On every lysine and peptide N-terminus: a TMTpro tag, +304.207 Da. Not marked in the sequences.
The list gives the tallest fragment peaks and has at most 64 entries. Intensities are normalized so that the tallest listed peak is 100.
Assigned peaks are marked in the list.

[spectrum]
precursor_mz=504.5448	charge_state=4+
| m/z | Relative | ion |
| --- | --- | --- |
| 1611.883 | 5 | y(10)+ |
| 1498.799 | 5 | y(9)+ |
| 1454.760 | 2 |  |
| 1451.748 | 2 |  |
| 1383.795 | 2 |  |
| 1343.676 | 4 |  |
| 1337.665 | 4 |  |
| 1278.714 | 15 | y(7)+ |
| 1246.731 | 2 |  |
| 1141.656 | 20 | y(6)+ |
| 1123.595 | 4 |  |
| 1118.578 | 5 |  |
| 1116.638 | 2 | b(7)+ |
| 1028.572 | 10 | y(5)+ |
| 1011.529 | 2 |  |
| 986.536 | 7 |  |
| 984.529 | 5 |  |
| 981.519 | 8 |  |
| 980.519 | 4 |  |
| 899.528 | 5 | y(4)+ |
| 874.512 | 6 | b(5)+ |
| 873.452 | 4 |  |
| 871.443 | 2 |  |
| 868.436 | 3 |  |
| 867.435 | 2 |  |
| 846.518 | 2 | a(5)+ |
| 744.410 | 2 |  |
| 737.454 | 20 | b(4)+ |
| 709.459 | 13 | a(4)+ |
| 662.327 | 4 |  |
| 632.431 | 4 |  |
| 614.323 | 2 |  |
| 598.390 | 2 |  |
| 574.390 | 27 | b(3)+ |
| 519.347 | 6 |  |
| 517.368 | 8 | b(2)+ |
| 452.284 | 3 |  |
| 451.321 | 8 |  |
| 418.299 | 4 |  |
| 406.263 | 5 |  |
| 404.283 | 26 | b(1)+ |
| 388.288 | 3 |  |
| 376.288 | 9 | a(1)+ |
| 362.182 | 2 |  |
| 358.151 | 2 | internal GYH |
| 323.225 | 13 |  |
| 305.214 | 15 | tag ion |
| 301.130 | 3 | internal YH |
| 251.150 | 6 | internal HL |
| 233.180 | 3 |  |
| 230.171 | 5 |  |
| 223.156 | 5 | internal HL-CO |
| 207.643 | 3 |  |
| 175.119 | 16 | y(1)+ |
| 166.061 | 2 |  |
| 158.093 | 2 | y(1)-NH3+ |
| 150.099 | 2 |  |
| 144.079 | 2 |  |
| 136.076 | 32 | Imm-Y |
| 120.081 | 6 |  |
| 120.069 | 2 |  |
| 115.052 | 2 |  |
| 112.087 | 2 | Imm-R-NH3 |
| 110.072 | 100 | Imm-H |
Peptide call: VIGYHLEYKER [99%]
Formula: C81[13C]14H149N19[15N]4O24 | Monoisotopic mass: 2014.1497 Da | Error: +0.2 ppm | Bonds covered: 8 of 10 | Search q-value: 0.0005 | Protein: Titin (TTN, Q8WZ42) | Residues: 26545-26555 | Organism: Homo sapiens | Precursor neutral mass: 2014.150 Da

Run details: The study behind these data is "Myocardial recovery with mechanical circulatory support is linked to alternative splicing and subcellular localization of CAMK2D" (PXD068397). Organism of origin: Homo sapiens. The sample was digested using trypsin. The instrument used was Q Exactive HF-X. Multiply charged fragments may be listed at their singly charged m/z, since the data were charge-deconvoluted.